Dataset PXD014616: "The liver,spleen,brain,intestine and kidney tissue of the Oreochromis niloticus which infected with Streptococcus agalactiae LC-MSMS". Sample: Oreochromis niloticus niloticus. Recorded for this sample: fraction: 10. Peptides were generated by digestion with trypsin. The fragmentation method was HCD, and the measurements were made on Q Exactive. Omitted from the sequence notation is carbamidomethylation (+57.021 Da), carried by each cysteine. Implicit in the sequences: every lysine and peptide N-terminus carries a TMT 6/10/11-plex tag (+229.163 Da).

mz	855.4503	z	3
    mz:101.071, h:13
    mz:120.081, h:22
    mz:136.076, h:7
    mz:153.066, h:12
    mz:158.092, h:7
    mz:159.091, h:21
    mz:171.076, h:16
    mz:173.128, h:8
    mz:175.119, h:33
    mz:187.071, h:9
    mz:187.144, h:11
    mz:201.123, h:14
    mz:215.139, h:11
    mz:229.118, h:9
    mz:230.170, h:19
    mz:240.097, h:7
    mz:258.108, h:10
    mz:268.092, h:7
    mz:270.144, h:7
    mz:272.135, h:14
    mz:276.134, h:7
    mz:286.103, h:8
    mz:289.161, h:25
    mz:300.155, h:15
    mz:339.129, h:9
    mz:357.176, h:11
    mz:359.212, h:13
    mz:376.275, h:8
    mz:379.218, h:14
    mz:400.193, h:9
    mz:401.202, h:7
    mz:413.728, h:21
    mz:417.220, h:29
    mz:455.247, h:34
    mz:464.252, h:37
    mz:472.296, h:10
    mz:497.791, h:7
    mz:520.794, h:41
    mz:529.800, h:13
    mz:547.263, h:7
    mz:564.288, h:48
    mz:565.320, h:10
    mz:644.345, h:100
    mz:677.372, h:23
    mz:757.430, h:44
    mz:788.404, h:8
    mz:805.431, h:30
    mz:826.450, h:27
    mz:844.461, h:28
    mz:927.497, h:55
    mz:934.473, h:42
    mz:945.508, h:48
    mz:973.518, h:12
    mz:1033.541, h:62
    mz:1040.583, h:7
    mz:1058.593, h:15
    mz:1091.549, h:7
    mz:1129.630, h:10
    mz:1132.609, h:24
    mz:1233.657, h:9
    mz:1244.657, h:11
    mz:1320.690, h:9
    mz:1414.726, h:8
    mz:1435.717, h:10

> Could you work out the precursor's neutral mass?
Multiplying (m/z − 1.00728) by 3 gives a neutral mass of 2563.329 Da.

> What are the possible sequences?
1. ELGDISTLADSTVVEQLFQNR (prob. 99%)

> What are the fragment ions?
101.071 immonium Q | 120.081 immonium F | 158.092 y1-NH3 | 173.128 int IS-CO | 175.119 y1 | 187.071 int AD | 187.144 int TL-CO | 201.123 int IS | 215.139 int TL | 229.118 int DI | 230.170 intact tag | 240.097 int EQ-H2O | 258.108 int EQ | 272.135 y2-NH3 | 276.134 int FQ | 289.161 y2 | 300.155 int LAD | 357.176 int VEQ | 359.212 b1 | 400.193 y3-NH3 | 401.202 int TLAD | 417.220 y3 | 472.296 b2 | 547.263 y4-NH3 | 564.288 y4 | 644.345 b4 | 677.372 y5 | 757.430 b5 | 788.404 y6-NH3 | 805.431 y6 | 826.450 b6-H2O | 844.461 b6 | 927.497 b7-H2O | 934.473 y7 | 945.508 b7 | 1033.541 y8 | 1040.583 b8-H2O | 1058.593 b8 | 1129.630 b9 | 1132.609 y9 | 1233.657 y10 | 1244.657 b10 | 1320.690 y11 | 1414.726 b12-H2O | 1435.717 y12

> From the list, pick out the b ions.
b1, b2, b4, b5, b6, b7, b8, b9 and b10.

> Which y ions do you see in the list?
y1, y2, y3, y4, y5, y6, y7, y8, y9, y10, y11 and y12.